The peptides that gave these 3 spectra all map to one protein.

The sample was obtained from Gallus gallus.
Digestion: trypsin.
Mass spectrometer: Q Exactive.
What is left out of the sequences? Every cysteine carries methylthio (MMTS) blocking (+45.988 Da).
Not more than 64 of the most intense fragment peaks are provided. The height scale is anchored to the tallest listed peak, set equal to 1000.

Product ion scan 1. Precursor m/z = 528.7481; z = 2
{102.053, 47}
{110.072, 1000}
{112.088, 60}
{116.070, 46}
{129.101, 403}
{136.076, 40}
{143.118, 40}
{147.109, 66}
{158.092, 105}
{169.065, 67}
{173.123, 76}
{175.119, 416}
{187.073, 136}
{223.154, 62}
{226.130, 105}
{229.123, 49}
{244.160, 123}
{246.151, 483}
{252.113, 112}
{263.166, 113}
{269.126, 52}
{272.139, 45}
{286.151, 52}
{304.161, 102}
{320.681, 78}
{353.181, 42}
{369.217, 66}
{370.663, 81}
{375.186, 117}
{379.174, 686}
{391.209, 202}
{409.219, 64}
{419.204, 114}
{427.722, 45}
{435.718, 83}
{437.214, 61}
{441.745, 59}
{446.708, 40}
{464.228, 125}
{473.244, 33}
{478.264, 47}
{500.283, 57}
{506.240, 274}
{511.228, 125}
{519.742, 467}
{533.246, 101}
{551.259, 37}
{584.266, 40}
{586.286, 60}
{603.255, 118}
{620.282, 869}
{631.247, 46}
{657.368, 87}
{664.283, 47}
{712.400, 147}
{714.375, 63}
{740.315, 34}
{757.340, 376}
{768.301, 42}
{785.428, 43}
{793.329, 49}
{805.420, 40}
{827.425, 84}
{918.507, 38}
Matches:
1) EGLHNMEAR, probability 0.99
Fragment matches:
- 110.072: H immonium
- 112.088: R-NH3 immonium
- 158.092: y1-NH3
- 175.119: y1
- 187.073: b2
- 370.663: y6-NH3^2
- 379.174: y6^2
- 409.219: a4
- 419.204: b4-H2O
- 435.718: y7^2
- 437.214: b4
- 464.228: y8^2
- 506.240: y4
- 519.742: precursor-H2O^2
- 533.246: b5-H2O
- 551.259: b5
- 603.255: y5-NH3
- 620.282: y5
- 664.283: b6-H2O
- 740.315: y6-NH3
- 757.340: y6
- 793.329: b7-H2O

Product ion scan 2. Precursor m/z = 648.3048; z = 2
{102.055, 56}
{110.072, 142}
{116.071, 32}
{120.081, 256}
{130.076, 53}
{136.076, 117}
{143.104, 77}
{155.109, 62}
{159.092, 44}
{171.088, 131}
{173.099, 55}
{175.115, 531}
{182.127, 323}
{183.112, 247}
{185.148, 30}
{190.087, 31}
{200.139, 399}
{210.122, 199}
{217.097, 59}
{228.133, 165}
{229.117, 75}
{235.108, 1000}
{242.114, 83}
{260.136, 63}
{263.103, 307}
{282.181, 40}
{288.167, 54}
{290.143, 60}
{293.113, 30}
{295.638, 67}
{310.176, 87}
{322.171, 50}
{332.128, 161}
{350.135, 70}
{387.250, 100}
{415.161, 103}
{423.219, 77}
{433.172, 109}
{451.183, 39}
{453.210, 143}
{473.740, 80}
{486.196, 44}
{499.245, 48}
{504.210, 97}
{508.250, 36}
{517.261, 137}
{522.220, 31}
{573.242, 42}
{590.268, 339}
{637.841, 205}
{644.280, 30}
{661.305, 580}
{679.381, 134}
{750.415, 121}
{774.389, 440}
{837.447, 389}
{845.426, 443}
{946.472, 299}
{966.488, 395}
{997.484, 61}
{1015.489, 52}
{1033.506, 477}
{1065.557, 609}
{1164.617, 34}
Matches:
1) DFSTALAHYDR, probability 0.99
Fragment matches:
- 110.072: H immonium
- 120.081: F immonium
- 136.076: Y immonium
- 235.108: a2
- 263.103: b2
- 290.143: y2
- 332.128: b3-H2O
- 350.135: b3
- 423.219: y7^2
- 433.172: b4-H2O
- 451.183: b4
- 453.210: y3
- 473.740: y8^2
- 504.210: b5-H2O
- 508.250: y9-H2O^2
- 517.261: y9^2
- 522.220: b5
- 573.242: y4-NH3
- 590.268: y4
- 644.280: y5-NH3
- 661.305: y5
- 774.389: y6
- 845.426: y7
- 946.472: y8
- 1015.489: y9-H2O
- 1033.506: y9
Further peaks fit a co-eluting peptide: QVVESAYEVIR (2+, m/z 646.85): b2 228.133, y5 679.381, y6 750.415, y7 837.447, y8 966.488, y9 1065.557

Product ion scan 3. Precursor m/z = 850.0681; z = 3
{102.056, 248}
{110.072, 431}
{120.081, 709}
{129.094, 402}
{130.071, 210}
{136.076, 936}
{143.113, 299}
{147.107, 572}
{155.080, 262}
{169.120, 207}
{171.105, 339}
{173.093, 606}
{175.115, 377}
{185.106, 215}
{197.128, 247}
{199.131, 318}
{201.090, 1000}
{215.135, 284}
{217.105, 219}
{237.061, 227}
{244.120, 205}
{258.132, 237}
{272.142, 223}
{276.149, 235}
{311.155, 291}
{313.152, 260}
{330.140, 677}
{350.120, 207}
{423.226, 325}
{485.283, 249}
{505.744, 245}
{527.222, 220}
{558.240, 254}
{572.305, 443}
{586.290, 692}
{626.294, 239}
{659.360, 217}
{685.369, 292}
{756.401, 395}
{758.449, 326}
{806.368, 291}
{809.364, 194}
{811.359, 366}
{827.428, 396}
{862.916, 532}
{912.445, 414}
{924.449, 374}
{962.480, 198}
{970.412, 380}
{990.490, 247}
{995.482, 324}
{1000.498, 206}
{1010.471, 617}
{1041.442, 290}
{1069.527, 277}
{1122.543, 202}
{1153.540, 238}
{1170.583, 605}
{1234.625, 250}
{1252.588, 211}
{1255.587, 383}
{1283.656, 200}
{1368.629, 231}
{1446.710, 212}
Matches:
1) AEELDPTNMTYITNQAAVYFEK, probability 0.99
Fragment matches:
- 102.056: E immonium
- 120.081: F immonium
- 136.076: Y immonium
- 173.093: a2
- 201.090: b2
- 313.152: internal-PTN
- 423.226: y3
- 558.240: b5
- 586.290: y4
- 685.369: y5
- 756.401: y6
- 827.428: y7
- 1069.527: y9
- 1153.540: y10-NH3
- 1170.583: y10
- 1283.656: y11
- 1446.710: y12

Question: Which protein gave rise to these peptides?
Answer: Stress-induced-phosphoprotein 1 (STIP1, A0A8V0X7X7).

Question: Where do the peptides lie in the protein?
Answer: EGLHNMEAR (117-125), DFSTALAHYDR (238-248), AEELDPTNMTYITNQAAVYFEK (249-270).

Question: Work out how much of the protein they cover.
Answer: Out of 541 residues, 42; that is 8%.